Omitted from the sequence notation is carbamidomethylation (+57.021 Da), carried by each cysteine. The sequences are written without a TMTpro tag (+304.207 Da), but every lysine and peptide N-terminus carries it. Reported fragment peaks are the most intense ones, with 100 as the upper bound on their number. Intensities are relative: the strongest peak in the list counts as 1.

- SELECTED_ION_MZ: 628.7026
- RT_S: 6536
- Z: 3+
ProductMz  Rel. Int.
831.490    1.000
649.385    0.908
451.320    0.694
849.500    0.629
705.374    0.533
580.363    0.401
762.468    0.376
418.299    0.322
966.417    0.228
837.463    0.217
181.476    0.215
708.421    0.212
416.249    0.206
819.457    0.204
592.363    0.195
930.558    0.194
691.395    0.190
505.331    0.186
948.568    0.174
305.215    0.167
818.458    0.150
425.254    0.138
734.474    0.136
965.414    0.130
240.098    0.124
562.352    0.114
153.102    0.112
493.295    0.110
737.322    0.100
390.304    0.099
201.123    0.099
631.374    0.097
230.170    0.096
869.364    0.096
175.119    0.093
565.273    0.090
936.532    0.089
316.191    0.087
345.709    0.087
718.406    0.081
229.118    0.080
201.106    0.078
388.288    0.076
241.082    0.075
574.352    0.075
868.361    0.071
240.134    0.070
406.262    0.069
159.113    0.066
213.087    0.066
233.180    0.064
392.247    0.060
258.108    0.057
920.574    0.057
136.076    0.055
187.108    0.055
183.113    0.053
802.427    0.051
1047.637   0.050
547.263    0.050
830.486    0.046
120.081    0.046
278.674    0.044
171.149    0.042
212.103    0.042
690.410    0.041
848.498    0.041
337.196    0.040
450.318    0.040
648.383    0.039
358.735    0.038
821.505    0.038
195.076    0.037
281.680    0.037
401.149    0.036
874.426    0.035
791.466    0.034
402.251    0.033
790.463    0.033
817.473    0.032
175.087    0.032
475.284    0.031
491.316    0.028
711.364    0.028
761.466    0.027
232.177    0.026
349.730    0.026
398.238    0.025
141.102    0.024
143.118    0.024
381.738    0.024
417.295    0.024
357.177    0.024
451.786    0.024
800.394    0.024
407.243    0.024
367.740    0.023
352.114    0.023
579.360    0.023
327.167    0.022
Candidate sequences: {"ISSGISVVEQEK": "uncertain", "ISSGLSVVEQEK": "uncertain"}
Matched peaks for the first candidate: 451.320: y1, 580.363: y2, 708.421: y3, 837.463: y4, 936.532: y5, 418.299: b1, 505.331: b2, 592.363: b3, 649.385: b4, 762.468: b5, 849.500: b6, 948.568: b7, 1047.637: b8, 562.352: y2-18, 281.680: y2-18^2, 690.410: y3-18, 691.395: y3-17, 345.709: y3-18^2, 819.457: y4-18, 574.352: b3-18, 631.374: b4-18, 831.490: b6-18, 930.558: b7-18, 390.304: a1, 734.474: a5, 821.505: a6, 920.574: a7, 159.113: int. SV-28, 183.113: int. IS-18, 187.108: int. SV, 201.123: int. IS, 229.118: int. VE, 240.098: int. EQ-18, 258.108: int. EQ, 357.177: int. VEQ, 305.215: cleaved tag

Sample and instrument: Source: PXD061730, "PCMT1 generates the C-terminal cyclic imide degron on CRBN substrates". The study's record names Homo sapiens and Mus musculus. Conditions of this sample: run type: fraction series; material: hippocampus; tmt channels: wild type and Crbn knockout mice (4 each); fraction: 7. The proteins had been digested by trypsin. Setup: Orbitrap Eclipse, HCD.